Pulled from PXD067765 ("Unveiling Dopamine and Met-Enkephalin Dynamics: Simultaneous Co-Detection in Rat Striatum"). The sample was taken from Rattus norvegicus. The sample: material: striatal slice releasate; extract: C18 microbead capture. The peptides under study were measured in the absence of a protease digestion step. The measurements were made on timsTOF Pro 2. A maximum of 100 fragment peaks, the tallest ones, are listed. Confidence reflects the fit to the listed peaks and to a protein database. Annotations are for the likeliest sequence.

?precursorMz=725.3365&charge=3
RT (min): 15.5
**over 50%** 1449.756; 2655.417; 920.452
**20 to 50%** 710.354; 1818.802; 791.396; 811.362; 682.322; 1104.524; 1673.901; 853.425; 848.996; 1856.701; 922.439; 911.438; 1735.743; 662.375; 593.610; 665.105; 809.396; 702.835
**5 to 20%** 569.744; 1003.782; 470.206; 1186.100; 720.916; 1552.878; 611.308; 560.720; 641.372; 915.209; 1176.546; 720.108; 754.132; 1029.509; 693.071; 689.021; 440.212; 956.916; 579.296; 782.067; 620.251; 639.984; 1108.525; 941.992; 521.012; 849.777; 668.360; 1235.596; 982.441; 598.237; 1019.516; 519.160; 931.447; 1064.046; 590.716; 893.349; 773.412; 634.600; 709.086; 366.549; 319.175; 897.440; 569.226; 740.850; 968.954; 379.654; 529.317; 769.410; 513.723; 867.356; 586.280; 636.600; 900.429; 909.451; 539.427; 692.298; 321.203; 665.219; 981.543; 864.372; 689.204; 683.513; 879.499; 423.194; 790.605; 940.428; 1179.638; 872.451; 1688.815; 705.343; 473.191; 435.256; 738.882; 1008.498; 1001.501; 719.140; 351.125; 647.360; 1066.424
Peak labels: y6 at 662.375; y7 +E at 791.396; y8 +E at 920.452; y9 +V at 1019.516; y11 +SE at 1235.596; b6 at 682.322; b7 +E at 811.362; b8^2 +Q at 470.206; b9^2 +S at 513.723; b12^2 +EVE at 692.298; y7-H2O at 773.412; y9-H2O at 1001.501; b10-H2O^2 at 569.226; b10-NH3^2 at 569.744
Leading candidate: TSHVQEEQSEVEETIEATK
Match probability: 90%
Close rivals: n/a
Modified residues: none
Formula: C89H144N24O39
Bonds covered: 8 of 18
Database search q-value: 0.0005
Protein's organism: Rattus norvegicus
Precursor neutral mass: 2172.988 Da
Order taken from the database: T1-E6, T14-K19